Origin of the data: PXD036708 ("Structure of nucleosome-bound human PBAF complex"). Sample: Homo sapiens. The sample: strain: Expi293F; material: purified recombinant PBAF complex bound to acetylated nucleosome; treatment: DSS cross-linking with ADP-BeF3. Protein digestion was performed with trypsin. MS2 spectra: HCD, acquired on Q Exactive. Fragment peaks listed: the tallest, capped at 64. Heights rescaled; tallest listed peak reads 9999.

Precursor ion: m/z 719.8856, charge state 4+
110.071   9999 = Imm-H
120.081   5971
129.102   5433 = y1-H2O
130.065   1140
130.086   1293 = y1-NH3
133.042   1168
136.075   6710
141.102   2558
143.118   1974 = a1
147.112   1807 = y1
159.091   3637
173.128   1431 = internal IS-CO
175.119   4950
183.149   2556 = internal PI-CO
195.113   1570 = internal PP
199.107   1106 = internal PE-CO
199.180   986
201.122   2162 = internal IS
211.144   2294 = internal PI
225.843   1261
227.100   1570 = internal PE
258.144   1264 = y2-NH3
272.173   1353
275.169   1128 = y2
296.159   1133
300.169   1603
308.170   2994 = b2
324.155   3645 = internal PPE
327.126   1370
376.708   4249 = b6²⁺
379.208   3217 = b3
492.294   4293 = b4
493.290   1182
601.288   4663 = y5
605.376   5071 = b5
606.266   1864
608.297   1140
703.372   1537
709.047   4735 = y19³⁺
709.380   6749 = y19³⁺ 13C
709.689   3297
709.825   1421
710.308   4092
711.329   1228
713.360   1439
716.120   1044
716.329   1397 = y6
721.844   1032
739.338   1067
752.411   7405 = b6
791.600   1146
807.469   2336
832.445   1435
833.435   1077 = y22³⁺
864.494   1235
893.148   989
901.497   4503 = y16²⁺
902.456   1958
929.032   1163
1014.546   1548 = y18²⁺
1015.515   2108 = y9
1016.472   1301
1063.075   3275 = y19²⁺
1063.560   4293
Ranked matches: {"[Carbamidomethyl]-LHALLM[Oxidation]PPEPIIINHVISVDPNDQK": "low", "LH[Carbamidomethyl]ALLM[Oxidation]PPEPIIINHVISVDPNDQK": "very low"}
Measured neutral mass: 2875.513 Da